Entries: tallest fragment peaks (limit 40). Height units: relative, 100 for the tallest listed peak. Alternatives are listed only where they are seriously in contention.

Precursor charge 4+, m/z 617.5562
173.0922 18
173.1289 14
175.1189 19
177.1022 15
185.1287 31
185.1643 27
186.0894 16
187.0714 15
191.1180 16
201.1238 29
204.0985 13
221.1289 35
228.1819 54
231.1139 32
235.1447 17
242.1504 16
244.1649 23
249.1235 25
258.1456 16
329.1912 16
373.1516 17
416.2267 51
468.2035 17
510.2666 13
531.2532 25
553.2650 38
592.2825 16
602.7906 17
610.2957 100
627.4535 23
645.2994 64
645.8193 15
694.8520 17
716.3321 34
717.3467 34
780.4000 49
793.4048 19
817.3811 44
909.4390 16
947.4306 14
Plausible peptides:
#1 ALGISP[Oxidation]FHEHAEVVFTANDSGPR	0.20
#2 ALGISPFH[Oxidation]EHAEVVFTANDSGPR	0.05
#3 ALGISPFHEH[Oxidation]AEVVFTANDSGPR	0.05
#4 something unlisted	0.70
Peak labels (top candidate): y1 = 175.1189, b2 = 185.1287, b3 = 242.1504, internal-GIS = 258.1456, y3 = 329.1912, y4 = 416.2267, y5 = 531.2532, y6 = 645.2994, y7 = 716.3321, y8 = 817.3811, y9-17 = 947.4306

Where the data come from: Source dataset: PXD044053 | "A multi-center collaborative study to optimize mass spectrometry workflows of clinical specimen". In terms of species, the sample is from Homo sapiens. The sample was digested using trypsin. Peptide fragmentation: HCD.